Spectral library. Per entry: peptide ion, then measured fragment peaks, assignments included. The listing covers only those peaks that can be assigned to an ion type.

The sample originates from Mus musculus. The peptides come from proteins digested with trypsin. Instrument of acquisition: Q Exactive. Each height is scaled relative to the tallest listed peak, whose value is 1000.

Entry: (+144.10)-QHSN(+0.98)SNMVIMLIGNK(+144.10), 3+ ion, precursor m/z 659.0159
(104.053 104) immonium M
(110.071 78) immonium H
(145.108 235) cleaved tag
(217.137 136) internal-IM-28
(245.132 109) internal-IM
(273.168 85) b1
(291.215 481) y1
(306.647 57) b4^2
(358.218 47) internal-IML
(388.232 63) y2-17
(398.179 284) b6-18^2
(405.258 201) y2
(407.184 1000) b6^2
(410.227 93) b2
(445.253 179) y3-17
(462.280 886) y3
(472.705 843) b7^2
(497.258 51) b3
(522.239 433) b8^2
(558.338 213) y4-17
(575.364 524) y4
(578.781 115) b9^2
(612.287 128) b4
(688.449 211) y5
(795.352 46) b6-18
(813.362 364) b6
(819.490 170) y6
(916.407 56) a7
(932.573 113) y7
(944.403 253) b7
(1015.476 47) a8
(1043.470 215) b8
(1156.554 65) b9
Confidence: very likely, 95%

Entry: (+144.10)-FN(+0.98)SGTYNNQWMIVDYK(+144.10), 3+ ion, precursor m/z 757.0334
(104.053 163) immonium M
(120.081 198) immonium F
(136.076 377) immonium Y
(145.108 276) cleaved tag
(159.092 709) immonium W
(291.214 416) y1
(407.203 196) b2
(454.278 1000) y2
(551.257 106) b4
(569.306 276) y3
(634.296 126) b5-18
(652.305 219) b5
(668.372 230) y4
(781.458 171) y5
(815.370 84) b6
(912.499 122) y6
(929.413 194) b7
(1043.453 116) b8
(1171.513 229) b9
Confidence: near certain, 98%